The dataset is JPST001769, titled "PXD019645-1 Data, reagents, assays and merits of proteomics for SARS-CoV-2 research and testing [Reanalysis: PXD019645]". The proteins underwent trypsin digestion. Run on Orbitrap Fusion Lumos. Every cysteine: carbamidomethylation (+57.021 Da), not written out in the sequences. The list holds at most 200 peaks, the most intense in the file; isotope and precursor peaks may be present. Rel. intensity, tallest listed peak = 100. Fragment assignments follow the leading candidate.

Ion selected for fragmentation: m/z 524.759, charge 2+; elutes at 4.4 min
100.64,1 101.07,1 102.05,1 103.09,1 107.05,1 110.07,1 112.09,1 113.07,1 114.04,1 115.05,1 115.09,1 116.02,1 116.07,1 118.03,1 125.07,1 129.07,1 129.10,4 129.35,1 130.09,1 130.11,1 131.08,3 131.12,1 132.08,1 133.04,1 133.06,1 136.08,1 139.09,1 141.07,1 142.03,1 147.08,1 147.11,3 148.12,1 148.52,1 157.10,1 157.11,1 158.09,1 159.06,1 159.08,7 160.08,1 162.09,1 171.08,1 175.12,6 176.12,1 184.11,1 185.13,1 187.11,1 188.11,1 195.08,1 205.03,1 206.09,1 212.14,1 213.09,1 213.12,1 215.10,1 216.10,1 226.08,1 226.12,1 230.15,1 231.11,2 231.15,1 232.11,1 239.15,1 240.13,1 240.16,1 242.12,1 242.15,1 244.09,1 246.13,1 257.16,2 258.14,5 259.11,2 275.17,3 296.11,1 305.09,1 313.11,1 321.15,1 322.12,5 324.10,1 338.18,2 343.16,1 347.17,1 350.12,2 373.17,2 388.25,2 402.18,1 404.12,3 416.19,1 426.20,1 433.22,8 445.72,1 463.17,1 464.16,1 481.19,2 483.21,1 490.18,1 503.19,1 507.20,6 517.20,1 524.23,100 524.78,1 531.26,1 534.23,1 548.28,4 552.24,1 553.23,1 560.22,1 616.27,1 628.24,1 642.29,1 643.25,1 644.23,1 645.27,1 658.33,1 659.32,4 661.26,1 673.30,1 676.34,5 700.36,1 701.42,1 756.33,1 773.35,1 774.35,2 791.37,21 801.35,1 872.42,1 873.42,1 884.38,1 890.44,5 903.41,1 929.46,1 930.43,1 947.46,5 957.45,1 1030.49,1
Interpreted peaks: 147.11 = y1 | 275.17 = y2 | 388.25 = y3 | 548.28 = y4 | 676.34 = y5 | 791.37 = y6 | 890.44 = y7 | 445.72 = y7²⁺ | 947.46 = y8 | 159.08 = b2 | 258.14 = b3 | 373.17 = b4 | 661.26 = b6 | 774.35 = b7 | 129.10 = y1-H2O | 130.09 = y1-NH3 | 257.16 = y2-H2O | 531.26 = y4-NH3 | 659.32 = y5-NH3 | 773.35 = y6-H2O | 872.42 = y7-H2O | 873.42 = y7-NH3 | 930.43 = y8-NH3 | 141.07 = b2-H2O | 240.13 = b3-H2O | 643.25 = b6-H2O | 644.23 = b6-NH3 | 756.33 = b7-H2O | 884.38 = b8-H2O | 131.08 = a2 | 230.15 = a3 | 157.10 = int GV | 187.11 = int VD-CO | 215.10 = int VD | 216.10 = int DQ-CO | 242.15 = int IQ | 244.09 = int DQ | 343.16 = int VDQ | 402.18 = int QCI | 404.12 = int DQC | 503.19 = int VDQC | 517.20 = int DQCI | 101.07 = Imm-Q | 133.04 = Imm-C(cam) | 130.11 = y1-H2O 13C | 132.08 = a2 13C | 148.12 = y1 13C | 160.08 = b2 13C | 188.11 = int VD-CO 13C
What it could be:
  TGVDQCIQK (confidence 0.99)
Modified residues: only the fixed ones; Chemical formula: C42H73N13O16S; Theoretical neutral mass: 1047.5019 Da; Backbone bonds with an ion: 8 of 8; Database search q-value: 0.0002; Neutral mass: 1047.503 Da; Order taken from the database: none